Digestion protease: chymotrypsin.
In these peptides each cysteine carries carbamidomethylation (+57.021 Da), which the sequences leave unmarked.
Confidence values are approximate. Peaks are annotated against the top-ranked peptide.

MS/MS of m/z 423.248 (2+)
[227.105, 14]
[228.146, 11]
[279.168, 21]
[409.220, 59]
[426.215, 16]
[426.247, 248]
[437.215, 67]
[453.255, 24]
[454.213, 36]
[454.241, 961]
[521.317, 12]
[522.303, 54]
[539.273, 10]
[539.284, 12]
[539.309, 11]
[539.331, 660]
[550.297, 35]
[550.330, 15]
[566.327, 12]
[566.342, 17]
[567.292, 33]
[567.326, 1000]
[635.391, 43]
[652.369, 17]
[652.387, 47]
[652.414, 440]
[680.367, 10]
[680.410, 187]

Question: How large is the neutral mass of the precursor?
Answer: 844.481 Da = 2 × (m/z − 1.00728).

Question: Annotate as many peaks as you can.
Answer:
y2 +IF 279.168
b2 +RA 228.146
b4 +PE 454.241
b5 +L 567.326
b6 +I 680.410
b4-NH3 437.215
b5-NH3 550.297
a4 426.247
a5 539.331
a6 652.414
internal-PE 227.105

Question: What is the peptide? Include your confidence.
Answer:
* RAPELIF	very strong, 98%

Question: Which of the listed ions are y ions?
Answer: y2.

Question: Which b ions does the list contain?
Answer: b2, b4, b5 and b6.

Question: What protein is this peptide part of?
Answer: Shaggy-related protein kinase epsilon (ASK5, Q8VZD5), residues 241 to 247; the same sequence is also encoded elsewhere (other genes: 35).